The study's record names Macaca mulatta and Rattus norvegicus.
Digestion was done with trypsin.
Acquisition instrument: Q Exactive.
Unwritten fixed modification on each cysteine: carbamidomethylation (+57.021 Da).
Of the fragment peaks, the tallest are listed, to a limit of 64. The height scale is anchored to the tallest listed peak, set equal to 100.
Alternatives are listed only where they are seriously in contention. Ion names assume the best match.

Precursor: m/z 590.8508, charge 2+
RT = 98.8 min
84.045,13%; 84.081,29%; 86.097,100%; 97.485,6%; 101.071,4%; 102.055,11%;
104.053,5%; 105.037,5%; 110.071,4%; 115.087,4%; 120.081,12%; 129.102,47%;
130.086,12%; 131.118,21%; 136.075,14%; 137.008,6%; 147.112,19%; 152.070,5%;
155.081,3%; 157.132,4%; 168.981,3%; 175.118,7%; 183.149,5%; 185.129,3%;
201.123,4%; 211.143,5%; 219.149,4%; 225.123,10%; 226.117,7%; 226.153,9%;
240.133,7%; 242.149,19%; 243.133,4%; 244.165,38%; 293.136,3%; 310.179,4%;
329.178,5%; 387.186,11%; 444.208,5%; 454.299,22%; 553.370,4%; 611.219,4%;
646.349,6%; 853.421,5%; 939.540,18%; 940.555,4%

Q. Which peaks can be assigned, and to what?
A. 86.10: Imm-L/I, 129.10: y1-18, 244.17: y2, 84.08: Imm-K-17, 454.30: y4, 242.15: b2, 147.11: y1, 939.54: y9, 84.05: Imm-Q-17, 130.09: y1-17, 387.19: int. SDIA, 225.12: b2-17, 226.15: y2-18, 183.15: int. PI-28, 329.18: b3, 211.14: int. PI, 444.21: b4, 553.37: y5, 157.13: int. IA-28, 101.07: Imm-Q, 185.13: int. IA

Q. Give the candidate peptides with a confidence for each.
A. LQSDIAVPIPK (99%)